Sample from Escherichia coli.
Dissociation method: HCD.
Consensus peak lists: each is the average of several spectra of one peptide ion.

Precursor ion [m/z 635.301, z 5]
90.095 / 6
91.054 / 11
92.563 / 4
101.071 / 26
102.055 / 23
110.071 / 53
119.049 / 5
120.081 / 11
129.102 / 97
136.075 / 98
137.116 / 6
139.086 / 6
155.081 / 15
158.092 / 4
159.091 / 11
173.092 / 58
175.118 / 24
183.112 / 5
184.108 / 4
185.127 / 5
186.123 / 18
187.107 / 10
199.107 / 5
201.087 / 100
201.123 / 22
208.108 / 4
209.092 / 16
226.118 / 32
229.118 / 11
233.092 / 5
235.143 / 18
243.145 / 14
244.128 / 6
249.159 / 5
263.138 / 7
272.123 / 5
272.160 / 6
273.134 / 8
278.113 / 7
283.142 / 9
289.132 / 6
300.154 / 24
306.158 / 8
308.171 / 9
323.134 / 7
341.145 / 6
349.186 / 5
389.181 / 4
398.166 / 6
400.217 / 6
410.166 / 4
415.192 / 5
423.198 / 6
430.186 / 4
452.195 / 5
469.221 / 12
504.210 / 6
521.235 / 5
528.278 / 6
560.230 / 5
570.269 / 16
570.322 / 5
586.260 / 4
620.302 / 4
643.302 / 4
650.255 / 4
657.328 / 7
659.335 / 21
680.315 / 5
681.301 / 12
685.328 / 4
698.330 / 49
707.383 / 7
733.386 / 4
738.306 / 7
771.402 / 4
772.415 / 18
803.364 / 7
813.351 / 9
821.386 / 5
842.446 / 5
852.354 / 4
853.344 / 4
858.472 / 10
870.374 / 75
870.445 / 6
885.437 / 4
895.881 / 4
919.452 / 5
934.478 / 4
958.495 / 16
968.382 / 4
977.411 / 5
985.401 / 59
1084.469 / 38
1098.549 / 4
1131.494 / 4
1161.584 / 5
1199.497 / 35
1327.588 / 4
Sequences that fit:
* LDLYGK[Label:13C(6)15N(2)]VDGLHYFSDNKDVDGDQTYMR (very high)
PTMs: a heavy SILAC label on K6; Calculated mass: 3171.4699 Da; Explained intensity: 46%; Cleavages seen: 14 of 26; Species: Escherichia coli; Stretches of unproven order: L1-D2, L3-H11, F13-N16
Fragment matches: 175.118 (y1), 306.158 (y2), 469.221 (y3), 570.269 (y4), 698.330 (y5), 813.351 (y6), 870.374 (y7), 985.401 (y8), 1084.469 (y9), 1199.497 (y10), 1327.588 (y11), 895.881 (y15^2+), 977.411 (y16^2+), 229.118 (b2), 158.092 (y1-17), 289.132 (y2-17), 452.195 (y3-17), 680.315 (y5-18), 681.301 (y5-17), 853.344 (y7-17), 968.382 (y8-17), 201.123 (a2), 243.145 (int NK), 244.128 (int KD), 272.123 (int VDG), 308.171 (int GLH), 398.166 (int YFS), 423.198 (int DGLH), 101.071 (immonium Q), 110.071 (immonium H), 120.081 (immonium F), 136.075 (immonium Y)